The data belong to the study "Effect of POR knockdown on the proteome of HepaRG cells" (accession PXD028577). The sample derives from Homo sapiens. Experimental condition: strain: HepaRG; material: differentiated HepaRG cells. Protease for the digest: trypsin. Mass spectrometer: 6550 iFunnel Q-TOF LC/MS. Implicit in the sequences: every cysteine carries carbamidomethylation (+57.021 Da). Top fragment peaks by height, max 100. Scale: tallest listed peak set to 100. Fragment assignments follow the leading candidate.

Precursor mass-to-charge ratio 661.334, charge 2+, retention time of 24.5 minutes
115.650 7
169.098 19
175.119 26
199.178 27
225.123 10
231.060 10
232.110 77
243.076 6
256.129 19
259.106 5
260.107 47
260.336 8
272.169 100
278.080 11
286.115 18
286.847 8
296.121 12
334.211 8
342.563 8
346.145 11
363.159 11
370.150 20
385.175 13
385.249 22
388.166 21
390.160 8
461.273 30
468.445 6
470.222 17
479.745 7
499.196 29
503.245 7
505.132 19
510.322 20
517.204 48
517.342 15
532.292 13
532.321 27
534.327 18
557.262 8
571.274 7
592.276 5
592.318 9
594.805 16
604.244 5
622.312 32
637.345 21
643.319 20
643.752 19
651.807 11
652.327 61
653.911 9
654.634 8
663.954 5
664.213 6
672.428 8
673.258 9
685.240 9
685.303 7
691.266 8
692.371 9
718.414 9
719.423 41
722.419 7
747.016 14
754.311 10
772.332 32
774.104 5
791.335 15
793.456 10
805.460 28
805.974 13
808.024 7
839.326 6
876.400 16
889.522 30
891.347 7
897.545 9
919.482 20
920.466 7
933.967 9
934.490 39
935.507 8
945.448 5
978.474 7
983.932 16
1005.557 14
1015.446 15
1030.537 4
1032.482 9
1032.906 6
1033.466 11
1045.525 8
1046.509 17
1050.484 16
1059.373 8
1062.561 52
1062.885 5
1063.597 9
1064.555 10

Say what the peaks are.
y2 272.169
a2 232.110
precursor-H2O++ 652.327
y9 1062.561
b4 517.204
b2 260.107
y8 934.490
b7-H2O 772.332
b4-H2O 499.196
y7 805.460
y4 532.321
y1 175.119
y3 385.249
b3 388.166
b3-H2O 370.150
b9 1050.484
b9-NH3 1033.466
y6 718.414
b9-H2O 1032.482
b6-H2O 673.258
b6 691.266
y9-NH3 1045.525
b5 604.244

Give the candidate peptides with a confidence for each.
CVQESSVFIPR
How sure: secure, 99%

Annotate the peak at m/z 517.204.
m/z 517.204: b4, the first 4 residues (CVQE), charge 1+.